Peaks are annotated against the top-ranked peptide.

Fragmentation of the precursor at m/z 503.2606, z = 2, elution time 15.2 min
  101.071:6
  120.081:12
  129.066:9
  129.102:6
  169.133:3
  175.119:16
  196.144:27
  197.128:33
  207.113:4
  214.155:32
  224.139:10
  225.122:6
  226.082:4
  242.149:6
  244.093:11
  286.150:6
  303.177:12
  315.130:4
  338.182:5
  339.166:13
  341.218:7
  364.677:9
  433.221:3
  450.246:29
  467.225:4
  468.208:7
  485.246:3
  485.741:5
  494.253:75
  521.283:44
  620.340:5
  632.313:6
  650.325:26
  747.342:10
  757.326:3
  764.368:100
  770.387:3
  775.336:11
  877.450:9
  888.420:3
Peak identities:
* 175.119 = y1
* 303.177 = y2
* 450.246 = y3
* 521.283 = y4
* 650.325 = y5
* 764.368 = y6
* 877.450 = y7
* 242.149 = b2
* 286.150 = y2-NH3
* 433.221 = y3-NH3
* 632.313 = y5-H2O
* 747.342 = y6-NH3
* 224.139 = b2-H2O
* 225.122 = b2-NH3
* 338.182 = b3-H2O
* 339.166 = b3-NH3
* 467.225 = b4-H2O
* 468.208 = b4-NH3
* 101.071 = a1
* 214.155 = a2
* 494.253 = precursor-H2O^2+
* 226.082 = int NE-H2O
* 244.093 = int NE
* 315.130 = int NEA
* 120.081 = immonium F
Sequence: QINEAFQR
Confidence: high
Other candidates: -
Formula: C43H68N14O14; Protein's organism: Akkermansia muciniphila; Residues the ladder does not order: none

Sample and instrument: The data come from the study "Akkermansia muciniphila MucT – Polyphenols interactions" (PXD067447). This one is from Akkermansia muciniphila ATCC BAA-835. Sample details: strain: MucT (ATCC BAA-835); material: cells; medium: basal medium; treatment: vehicle control; time: 21 h. Protease used: trypsin. Fragmentation by HCD; spectra measured on Orbitrap Exploris 480.